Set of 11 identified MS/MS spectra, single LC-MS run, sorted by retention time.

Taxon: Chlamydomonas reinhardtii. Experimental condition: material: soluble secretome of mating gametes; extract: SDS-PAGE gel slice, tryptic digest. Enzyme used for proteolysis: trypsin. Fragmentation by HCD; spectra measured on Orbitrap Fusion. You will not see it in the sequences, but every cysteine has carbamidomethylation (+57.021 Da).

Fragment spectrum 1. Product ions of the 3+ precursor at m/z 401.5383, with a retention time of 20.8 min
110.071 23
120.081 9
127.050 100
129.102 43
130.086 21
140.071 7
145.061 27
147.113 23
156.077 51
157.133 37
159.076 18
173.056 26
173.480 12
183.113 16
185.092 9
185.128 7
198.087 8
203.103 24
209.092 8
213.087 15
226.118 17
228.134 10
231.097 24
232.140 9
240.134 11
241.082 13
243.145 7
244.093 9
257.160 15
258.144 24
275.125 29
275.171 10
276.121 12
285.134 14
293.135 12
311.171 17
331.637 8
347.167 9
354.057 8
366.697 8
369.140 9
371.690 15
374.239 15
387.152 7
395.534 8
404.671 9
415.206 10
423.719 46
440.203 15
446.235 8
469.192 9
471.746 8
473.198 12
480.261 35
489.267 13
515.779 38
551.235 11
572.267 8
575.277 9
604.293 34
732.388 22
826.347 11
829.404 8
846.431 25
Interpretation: GDALNKDDVQK
How sure: 0.99
Next best: -
Formula: C49H83N15O20
Explained intensity: 42%
Bonds covered: 9 of 10
Taxon: Chlamydomonas reinhardtii
Order not shown by the fragments: G1-D2
Annotation:
| m/z | ion |
|---|---|
| 129.102 | y1-H2O |
| 130.086 | y1-NH3 |
| 145.061 | a2 |
| 147.113 | y1 |
| 173.056 | b2 |
| 244.093 | b3 |
| 257.160 | y2-H2O |
| 258.144 | y2-NH3 |
| 275.171 | y2 |
| 366.697 | y6 2+ |
| 374.239 | y3 |
| 395.534 | parent-H2O 3+ |
| 415.206 | y7-NH3 2+ |
| 423.719 | y7 2+ |
| 471.746 | y8-NH3 2+ |
| 473.198 | int. NKDD |
| 480.261 | y8 2+ |
| 489.267 | y4 |
| 515.779 | y9 2+ |
| 604.293 | y5 |
| 732.388 | y6 |
| 829.404 | y7-NH3 |
| 846.431 | y7 |

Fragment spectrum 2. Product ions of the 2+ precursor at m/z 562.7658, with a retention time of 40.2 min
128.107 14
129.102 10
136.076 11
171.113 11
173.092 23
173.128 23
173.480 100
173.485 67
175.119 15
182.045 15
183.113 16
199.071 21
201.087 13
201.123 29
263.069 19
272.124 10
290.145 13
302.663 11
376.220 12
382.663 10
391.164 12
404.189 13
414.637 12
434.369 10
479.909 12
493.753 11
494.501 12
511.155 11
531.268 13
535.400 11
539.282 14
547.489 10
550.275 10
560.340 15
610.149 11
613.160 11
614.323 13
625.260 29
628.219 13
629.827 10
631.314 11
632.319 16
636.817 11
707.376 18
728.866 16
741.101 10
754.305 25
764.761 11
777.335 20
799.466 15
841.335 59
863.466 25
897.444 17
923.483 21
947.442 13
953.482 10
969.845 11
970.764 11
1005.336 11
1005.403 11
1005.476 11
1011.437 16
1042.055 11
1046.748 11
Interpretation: LGLSETDM[Oxidation]SR
How sure: 0.90
Next best: -
Formula: C44H77N13O19S
Explained intensity: 17%
Bonds covered: 6 of 9
Taxon: Chlamydomonas reinhardtii
Order not shown by the fragments: T6-S9
Annotation:
| m/z | ion |
|---|---|
| 171.113 | b2 |
| 175.119 | y1 |
| 625.260 | y5 |
| 754.305 | y6 |
| 777.335 | y7-CH4SO |
| 841.335 | y7 |
| 947.442 | y9-CH4SO |
| 1011.437 | y9 |
Apparently also in the isolation window: DM[Oxidation]GVM[Oxidation]AITAGK, charge 2, m/z 563.27; its peaks: b2 263.069, y4 376.220, y6 560.340, y7 707.376, y9 863.466

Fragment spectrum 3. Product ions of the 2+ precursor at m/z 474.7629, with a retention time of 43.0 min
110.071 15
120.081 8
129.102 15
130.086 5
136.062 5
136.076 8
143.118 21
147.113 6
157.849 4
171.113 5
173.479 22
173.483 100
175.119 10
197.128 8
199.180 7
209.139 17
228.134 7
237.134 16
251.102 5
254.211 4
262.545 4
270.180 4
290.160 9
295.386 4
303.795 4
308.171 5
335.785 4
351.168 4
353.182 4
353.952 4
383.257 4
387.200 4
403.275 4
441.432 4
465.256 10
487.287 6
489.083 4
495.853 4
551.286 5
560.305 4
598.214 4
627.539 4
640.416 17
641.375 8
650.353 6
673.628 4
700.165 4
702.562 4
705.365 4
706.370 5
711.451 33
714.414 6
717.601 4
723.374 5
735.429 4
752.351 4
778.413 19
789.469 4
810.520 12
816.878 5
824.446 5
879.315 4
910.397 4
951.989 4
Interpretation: AVGAVSLM[Oxidation]GK
How sure: 0.90
Next best: -
Formula: C40H73N11O13S
Explained intensity: 19%
Bonds covered: 6 of 9
Taxon: Chlamydomonas reinhardtii
Order not shown by the fragments: A1-V2, S6-L7, M8-G9
Annotation:
| m/z | ion |
|---|---|
| 129.102 | y1-H2O |
| 130.086 | y1-NH3 |
| 143.118 | a2 |
| 147.113 | y1 |
| 171.113 | b2 |
| 228.134 | b3 |
| 351.168 | y3 |
| 487.287 | y5-CH4SO |
| 551.286 | y5 |
| 650.353 | y6 |
| 714.414 | y8-CH4SO |
| 778.413 | y8 |

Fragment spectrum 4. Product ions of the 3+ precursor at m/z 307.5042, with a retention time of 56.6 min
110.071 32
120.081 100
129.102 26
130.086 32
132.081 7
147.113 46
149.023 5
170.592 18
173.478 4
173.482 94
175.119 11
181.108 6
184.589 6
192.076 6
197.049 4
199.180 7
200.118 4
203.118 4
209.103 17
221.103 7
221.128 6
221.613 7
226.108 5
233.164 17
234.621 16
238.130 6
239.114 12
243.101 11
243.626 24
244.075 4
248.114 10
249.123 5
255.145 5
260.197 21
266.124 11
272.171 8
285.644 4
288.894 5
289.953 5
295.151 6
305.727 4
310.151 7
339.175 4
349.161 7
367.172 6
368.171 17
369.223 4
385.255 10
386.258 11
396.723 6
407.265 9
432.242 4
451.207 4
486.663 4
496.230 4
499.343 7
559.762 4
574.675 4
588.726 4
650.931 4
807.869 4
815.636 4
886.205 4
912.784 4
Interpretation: GAHTFFIK
How sure: 0.99
Next best: -
Formula: C45H65N11O10
Explained intensity: 44%
Bonds covered: 7 of 7
Taxon: Chlamydomonas reinhardtii
Order not shown by the fragments: none
Annotation:
| m/z | ion |
|---|---|
| 110.071 | imm H |
| 120.081 | imm F |
| 129.102 | y1-H2O |
| 130.086 | y1-NH3 |
| 147.113 | y1 |
| 238.130 | a3 |
| 248.114 | b3-H2O |
| 260.197 | y2 |
| 266.124 | b3 |
| 310.151 | int. AHT |
| 339.175 | a4 |
| 349.161 | b4-H2O |
| 367.172 | b4 |
| 396.723 | y6 2+ |
| 407.265 | y3 |
| 432.242 | y7 2+ |
| 496.230 | b5-H2O |

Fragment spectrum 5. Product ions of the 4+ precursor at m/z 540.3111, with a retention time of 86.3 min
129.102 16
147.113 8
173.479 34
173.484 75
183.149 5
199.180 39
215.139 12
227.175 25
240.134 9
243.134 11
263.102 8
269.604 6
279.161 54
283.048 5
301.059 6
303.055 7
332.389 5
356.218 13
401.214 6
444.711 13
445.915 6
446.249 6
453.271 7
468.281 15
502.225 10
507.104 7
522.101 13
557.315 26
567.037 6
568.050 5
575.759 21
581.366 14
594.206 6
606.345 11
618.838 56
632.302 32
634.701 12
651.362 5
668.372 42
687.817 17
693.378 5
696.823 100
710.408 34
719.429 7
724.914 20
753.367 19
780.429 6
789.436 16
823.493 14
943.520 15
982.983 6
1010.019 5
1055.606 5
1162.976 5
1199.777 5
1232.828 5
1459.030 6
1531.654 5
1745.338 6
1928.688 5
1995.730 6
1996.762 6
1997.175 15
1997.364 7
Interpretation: KEPLLELVGVHSHLGSTITK
How sure: 0.90
Next best: -
Formula: C97H164N26O29
Explained intensity: 32%
Bonds covered: 9 of 19
Taxon: Chlamydomonas reinhardtii
Order not shown by the fragments: K1-L4, G9-H11, S12-H13, G15-T19
Annotation:
| m/z | ion |
|---|---|
| 129.102 | y1-H2O |
| 147.113 | y1 |
| 240.134 | b2-H2O |
| 356.218 | int. LLE |
| 445.915 | y13 3+ |
| 446.249 | y13 3+ 13C |
| 453.271 | b8-NH3 2+ |
| 468.281 | b4 |
| 581.366 | b5 |
| 606.345 | y6 |
| 618.838 | y12 2+ |
| 668.372 | y13 2+ |
| 693.378 | b6-NH3 |
| 710.408 | b6 |
| 719.429 | y7 |
| 724.914 | y14 2+ |
| 780.429 | y15-H2O 2+ |
| 789.436 | y15 2+ |
| 823.493 | b7 |
| 943.520 | y9 |

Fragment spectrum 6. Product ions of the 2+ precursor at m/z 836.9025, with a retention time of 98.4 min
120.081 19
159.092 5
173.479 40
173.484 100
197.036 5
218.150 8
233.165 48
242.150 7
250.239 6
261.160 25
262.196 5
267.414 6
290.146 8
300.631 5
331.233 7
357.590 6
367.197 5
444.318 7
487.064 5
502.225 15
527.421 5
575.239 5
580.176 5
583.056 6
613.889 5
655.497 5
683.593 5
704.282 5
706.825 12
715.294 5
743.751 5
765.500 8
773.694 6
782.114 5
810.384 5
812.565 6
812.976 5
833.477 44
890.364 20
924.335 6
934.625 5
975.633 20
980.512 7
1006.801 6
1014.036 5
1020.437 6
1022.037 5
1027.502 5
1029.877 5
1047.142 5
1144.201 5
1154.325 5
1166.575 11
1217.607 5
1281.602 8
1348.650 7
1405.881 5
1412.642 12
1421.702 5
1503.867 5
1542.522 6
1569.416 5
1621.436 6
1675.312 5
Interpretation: FIMDGEM[Oxidation]PEYLLAK
How sure: 0.99
Next best: -
Formula: C76H117N15O23S2
Explained intensity: 33%
Bonds covered: 8 of 13
Taxon: Chlamydomonas reinhardtii
Order not shown by the fragments: F1-I2, G5-E6, P8-Y10, A13-K14
Annotation:
| m/z | ion |
|---|---|
| 120.081 | imm F |
| 218.150 | y2 |
| 233.165 | a2 |
| 261.160 | b2 |
| 331.233 | y3 |
| 444.318 | y4 |
| 706.825 | y12 2+ |
| 833.477 | y7 |
| 980.512 | y8 |
| 1166.575 | y10 |
| 1217.607 | y11-CH4SO |
| 1281.602 | y11 |
| 1348.650 | y12-CH4SO |
| 1412.642 | y12 |

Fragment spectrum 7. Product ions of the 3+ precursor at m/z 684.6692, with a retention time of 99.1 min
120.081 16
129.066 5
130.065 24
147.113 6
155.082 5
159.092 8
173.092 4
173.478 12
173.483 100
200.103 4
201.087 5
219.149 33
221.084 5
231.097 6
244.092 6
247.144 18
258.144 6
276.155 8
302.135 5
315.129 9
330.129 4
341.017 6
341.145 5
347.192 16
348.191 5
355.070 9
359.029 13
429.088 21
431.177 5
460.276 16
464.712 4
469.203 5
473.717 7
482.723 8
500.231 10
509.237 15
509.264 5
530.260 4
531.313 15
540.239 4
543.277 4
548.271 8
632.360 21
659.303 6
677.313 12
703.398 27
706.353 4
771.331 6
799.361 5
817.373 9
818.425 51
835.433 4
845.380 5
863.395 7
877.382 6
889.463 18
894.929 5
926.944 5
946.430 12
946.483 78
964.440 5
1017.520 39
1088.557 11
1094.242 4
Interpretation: VFTEAEWTAAGADATALAEK
How sure: 0.99
Next best: -
Formula: C91H138N22O32
Explained intensity: 63%
Bonds covered: 17 of 19
Taxon: Chlamydomonas reinhardtii
Order not shown by the fragments: V1-F2, E4-A5
Annotation:
| m/z | ion |
|---|---|
| 120.081 | imm F |
| 129.066 | int. AG |
| 147.113 | y1 |
| 155.082 | int. TA-H2O |
| 159.092 | imm W |
| 173.092 | int. TA |
| 200.103 | int. AAG |
| 201.087 | int. EA |
| 219.149 | a2 |
| 231.097 | int. TE |
| 244.092 | int. GAD |
| 247.144 | b2 |
| 258.144 | y2-H2O |
| 276.155 | y2 |
| 302.135 | int. TEA |
| 315.129 | int. AGAD |
| 330.129 | int. EAE |
| 347.192 | y3 |
| 348.191 | b3 |
| 431.177 | int. TEAE |
| 460.276 | y4 |
| 509.264 | y11 2+ |
| 530.260 | b5-H2O |
| 531.313 | y5 |
| 548.271 | b5 |
| 632.360 | y6 |
| 659.303 | b6-H2O |
| 677.313 | b6 |
| 703.398 | y7 |
| 818.425 | y8 |
| 845.380 | b7-H2O |
| 863.395 | b7 |
| 889.463 | y9 |
| 946.430 | b8-H2O |
| 946.483 | y10 |
| 964.440 | b8 |
| 1017.520 | y11 |
| 1088.557 | y12 |

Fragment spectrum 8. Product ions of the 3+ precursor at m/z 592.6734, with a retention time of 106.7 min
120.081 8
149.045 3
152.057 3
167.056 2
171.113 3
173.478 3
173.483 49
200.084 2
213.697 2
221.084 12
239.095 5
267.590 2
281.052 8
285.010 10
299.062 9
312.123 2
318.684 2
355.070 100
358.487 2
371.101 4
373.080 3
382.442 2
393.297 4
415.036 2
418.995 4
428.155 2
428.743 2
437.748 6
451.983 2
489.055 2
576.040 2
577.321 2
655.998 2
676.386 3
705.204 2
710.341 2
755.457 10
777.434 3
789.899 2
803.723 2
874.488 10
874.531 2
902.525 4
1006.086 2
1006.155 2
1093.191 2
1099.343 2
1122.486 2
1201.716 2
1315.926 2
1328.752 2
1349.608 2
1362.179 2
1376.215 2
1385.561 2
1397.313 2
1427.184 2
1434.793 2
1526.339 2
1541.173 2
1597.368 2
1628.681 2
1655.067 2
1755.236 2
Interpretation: FRPLIAGFPTVIDTTK
How sure: 0.90
Next best: -
Formula: C84H134N20O22
Explained intensity: 15%
Bonds covered: 5 of 15
Taxon: Chlamydomonas reinhardtii
Order not shown by the fragments: F1-G7, I12-K16
Annotation:
| m/z | ion |
|---|---|
| 120.081 | imm F |
| 428.743 | y8-H2O 2+ |
| 437.748 | y8 2+ |
| 577.321 | y5 |
| 676.386 | y6 |
| 755.457 | b7 |
| 777.434 | y7 |
| 874.488 | y8 |
| 874.531 | a8 |
| 902.525 | b8 |

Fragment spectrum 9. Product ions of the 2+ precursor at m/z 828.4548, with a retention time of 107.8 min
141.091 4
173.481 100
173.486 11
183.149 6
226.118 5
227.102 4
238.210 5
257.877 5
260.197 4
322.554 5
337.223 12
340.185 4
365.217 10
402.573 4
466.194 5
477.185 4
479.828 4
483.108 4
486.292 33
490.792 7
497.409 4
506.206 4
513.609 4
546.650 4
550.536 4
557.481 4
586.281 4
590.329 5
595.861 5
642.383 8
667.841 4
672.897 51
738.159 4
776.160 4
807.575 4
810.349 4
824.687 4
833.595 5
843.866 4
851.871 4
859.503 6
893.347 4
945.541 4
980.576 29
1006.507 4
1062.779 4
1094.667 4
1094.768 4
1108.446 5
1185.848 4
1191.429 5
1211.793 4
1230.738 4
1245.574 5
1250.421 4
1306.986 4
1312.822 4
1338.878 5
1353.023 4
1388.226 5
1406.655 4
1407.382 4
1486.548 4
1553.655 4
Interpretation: [Gln->pyro-Glu]-QAEPGPLPQLGVPELK
How sure: 0.90
Next best: -
Formula: C76H122N18O23
Explained intensity: 32%
Bonds covered: 6 of 15
Taxon: Chlamydomonas reinhardtii
Order not shown by the fragments: Q1-E3, P4-G5, P6-L7, P8-L10, G11-V12, P13-E14, L15-K16
Annotation:
| m/z | ion |
|---|---|
| 260.197 | y2 |
| 340.185 | int. PEL |
| 365.217 | int. PGPL |
| 466.194 | b5 |
| 486.292 | y4 |
| 490.792 | y9 2+ |
| 590.329 | int. PGPLPQ |
| 595.861 | y11 2+ |
| 642.383 | y6 |
| 672.897 | y13 2+ |
| 980.576 | y9 |

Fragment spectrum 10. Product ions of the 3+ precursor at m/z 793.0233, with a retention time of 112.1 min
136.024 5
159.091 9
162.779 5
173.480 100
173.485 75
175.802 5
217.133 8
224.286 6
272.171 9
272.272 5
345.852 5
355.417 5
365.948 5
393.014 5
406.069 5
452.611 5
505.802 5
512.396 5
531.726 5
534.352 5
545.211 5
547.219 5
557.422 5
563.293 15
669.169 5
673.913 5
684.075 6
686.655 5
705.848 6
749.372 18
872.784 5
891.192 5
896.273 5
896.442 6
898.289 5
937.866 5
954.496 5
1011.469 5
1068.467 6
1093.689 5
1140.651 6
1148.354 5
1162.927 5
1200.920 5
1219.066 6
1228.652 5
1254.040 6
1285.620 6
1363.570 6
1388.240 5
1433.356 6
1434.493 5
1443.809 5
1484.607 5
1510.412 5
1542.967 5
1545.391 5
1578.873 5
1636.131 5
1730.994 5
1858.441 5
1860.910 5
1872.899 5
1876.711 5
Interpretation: GVWSPEETPYGYDFWYQPR
How sure: 0.90
Next best: -
Formula: C114H145N25O32
Explained intensity: 12%
Bonds covered: 5 of 18
Taxon: Chlamydomonas reinhardtii
Order not shown by the fragments: G1-Y12, Y16-Q17, P18-R19
Annotation:
| m/z | ion |
|---|---|
| 159.091 | imm W |
| 272.171 | y2 |
| 563.293 | y4 |
| 749.372 | y5 |
| 896.442 | y6 |
| 1011.469 | y7 |

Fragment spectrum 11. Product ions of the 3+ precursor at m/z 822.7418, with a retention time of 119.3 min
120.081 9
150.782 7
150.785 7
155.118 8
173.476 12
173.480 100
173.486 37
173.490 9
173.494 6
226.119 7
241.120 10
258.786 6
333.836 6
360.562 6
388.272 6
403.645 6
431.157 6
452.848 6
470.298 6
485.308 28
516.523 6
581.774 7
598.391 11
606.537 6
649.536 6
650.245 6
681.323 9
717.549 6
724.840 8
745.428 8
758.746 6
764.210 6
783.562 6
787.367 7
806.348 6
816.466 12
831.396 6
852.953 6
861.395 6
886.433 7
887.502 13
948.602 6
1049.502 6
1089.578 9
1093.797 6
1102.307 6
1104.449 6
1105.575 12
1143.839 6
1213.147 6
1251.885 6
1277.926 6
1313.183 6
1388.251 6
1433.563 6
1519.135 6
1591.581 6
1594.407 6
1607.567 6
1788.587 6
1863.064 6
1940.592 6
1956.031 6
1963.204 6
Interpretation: VMGLGELDAFEQAAM[Oxidation]AAM[Oxidation]LPQLK
How sure: 0.85
Next best: -
Formula: C107H176N26O34S3
Explained intensity: 17%
Bonds covered: 7 of 22
Taxon: Chlamydomonas reinhardtii
Order not shown by the fragments: V1-A9, F10-A13, A14-M15, P20-K23
Annotation:
| m/z | ion |
|---|---|
| 120.081 | imm F |
| 485.308 | y4 |
| 598.391 | y5 |
| 745.428 | y6 |
| 816.466 | y7 |
| 886.433 | b9 |
| 887.502 | y8 |
| 1105.575 | y10 |